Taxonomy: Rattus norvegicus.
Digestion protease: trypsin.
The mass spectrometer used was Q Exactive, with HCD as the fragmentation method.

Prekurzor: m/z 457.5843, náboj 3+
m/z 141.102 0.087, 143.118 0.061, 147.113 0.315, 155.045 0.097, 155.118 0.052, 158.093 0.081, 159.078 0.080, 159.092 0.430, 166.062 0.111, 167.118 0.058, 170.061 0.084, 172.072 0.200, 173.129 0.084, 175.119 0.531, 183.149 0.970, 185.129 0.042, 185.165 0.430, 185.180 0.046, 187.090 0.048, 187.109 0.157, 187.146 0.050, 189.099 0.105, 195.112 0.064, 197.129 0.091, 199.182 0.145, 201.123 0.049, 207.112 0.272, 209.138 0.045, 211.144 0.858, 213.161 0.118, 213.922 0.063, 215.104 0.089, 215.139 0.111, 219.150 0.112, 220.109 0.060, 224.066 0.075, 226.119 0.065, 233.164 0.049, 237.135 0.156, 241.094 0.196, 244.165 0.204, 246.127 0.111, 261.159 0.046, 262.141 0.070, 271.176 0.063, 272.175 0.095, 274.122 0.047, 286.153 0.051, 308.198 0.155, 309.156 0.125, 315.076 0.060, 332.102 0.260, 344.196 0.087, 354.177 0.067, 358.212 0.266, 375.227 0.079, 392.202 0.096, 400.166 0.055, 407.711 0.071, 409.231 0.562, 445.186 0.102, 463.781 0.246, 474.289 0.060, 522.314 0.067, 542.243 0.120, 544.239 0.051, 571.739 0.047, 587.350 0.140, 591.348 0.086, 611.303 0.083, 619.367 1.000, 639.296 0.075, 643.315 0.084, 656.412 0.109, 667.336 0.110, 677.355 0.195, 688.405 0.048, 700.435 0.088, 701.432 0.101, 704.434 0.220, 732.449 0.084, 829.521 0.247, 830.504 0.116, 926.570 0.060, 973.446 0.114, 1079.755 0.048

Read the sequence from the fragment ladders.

For the precursor at m/z 457.5843 in charge state 3+, the neutral mass is 1369.731 Da.

Starting from water plus a proton (19.018), the y series reads from the C-terminus:
y1 175.119: +156.101 = R
y3 409.231: +234.112 = tentatively A + Y, or F + S, or H + P, order unknown
y4 522.314: +113.083 = L/I
y5 619.367: +97.053 = P
y6 732.449: +113.082 = L/I
Subtracting the last y ion from MH+: 638.29 = a stretch that the mass alone does not identify

Reading the b ions from the N-terminus, with a proton (1.007) as the start:
b2 172.072: +171.065 = tentatively G + N, order unknown
b3 332.102: +160.030 = C(+57.02)
b4 445.186: +113.084 = L/I
b5 542.243: +97.057 = P
b6 639.296: +97.053 = P

Sequence with mass gaps: {171.065}C[+57.0215]LPPLPL{234.112}R. Mass does not tell L from I, so L stands for either.

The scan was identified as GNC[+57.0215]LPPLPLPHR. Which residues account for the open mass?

GN accounts for the 171.065 gap (calc. 171.064).
PH accounts for the 234.112 gap (calc. 234.112).
Its calculated mass is 1369.729 Da, and the precursor gives 1369.731.

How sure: near certain, 99%
Peak labels: 155.045 is b2-17; 158.093 is y1-17; 172.072 is b2; 175.119 is y1; 308.198 is int LPP; 315.076 is b3-17; 332.102 is b3; 358.212 is y6-17^2+; 392.202 is y3-17; 409.231 is y3; 445.186 is b4; 463.781 is y8^2+; 522.314 is y4; 542.243 is b5; 619.367 is y5; 639.296 is b6; 732.449 is y6